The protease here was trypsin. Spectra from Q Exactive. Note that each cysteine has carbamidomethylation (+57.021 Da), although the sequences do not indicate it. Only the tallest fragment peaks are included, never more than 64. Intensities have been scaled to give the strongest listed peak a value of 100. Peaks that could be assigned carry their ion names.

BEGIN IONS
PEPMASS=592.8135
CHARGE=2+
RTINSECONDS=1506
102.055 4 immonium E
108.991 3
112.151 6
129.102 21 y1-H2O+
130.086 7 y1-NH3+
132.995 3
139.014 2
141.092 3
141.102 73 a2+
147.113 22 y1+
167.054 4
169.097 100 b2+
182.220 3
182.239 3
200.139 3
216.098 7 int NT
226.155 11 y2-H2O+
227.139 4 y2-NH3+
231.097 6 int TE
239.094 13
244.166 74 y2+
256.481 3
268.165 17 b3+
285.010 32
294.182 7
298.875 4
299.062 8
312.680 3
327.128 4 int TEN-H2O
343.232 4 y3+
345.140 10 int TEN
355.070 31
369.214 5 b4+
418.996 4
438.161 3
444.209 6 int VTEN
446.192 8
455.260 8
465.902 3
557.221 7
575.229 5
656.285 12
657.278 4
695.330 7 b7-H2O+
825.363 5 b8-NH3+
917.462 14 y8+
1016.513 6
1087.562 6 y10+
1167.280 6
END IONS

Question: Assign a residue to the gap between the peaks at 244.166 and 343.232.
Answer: gap=99.066; residue=valine (V); residue mass=99.068

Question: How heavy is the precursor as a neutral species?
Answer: (m/z − 1.00728) × 2 = 1183.612 Da.

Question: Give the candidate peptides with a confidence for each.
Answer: PAVTENTEVPK, 0.99

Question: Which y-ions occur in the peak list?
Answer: y1, y2, y3, y8 and y10.

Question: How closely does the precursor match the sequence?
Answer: Theory gives m/z 592.8115; the error is then +3.4 ppm.

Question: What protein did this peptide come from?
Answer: Membrane protein insertase YidC (yidC, S6A9A8, Treponema pedis), residues 37 to 47.

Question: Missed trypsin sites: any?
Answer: None were missed.